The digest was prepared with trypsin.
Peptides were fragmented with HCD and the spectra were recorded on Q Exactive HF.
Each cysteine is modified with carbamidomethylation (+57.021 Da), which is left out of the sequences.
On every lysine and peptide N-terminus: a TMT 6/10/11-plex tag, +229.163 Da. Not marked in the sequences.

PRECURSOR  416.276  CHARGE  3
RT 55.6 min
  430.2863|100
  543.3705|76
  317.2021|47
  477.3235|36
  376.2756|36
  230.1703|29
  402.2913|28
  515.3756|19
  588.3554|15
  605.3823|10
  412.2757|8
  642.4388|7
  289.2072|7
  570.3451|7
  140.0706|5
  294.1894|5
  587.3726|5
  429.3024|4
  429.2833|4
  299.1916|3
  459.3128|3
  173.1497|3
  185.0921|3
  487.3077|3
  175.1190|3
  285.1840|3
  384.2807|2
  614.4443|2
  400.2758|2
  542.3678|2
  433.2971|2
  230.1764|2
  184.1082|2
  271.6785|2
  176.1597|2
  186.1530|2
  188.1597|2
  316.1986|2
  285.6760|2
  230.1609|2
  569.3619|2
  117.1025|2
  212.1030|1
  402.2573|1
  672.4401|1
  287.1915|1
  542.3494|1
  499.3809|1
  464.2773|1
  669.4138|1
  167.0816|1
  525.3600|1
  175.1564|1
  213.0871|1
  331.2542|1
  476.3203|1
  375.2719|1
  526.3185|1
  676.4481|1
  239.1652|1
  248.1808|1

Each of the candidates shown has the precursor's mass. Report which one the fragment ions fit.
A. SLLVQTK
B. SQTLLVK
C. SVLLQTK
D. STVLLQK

Answer: A

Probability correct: 99%
Assignments: 376.2756 y(1) +K, 477.3235 y(2) +T, 239.1652 y(2) 2+, 605.3823 y(3) +Q, 317.2021 b(1) +S, 430.2863 b(2) +L, 543.3705 b(3) +L, 642.4388 b(4) +V, 459.3128 y(2)-H2O, 230.1609 y(2)-H2O 2+, 587.3726 y(3)-H2O, 588.3554 y(3)-NH3, 294.1894 y(3)-H2O 2+, 412.2757 b(2)-H2O, 525.3600 b(3)-H2O, 289.2072 a(1), 402.2913 a(2), 515.3756 a(3), 614.4443 a(4), 230.1703 cleaved tag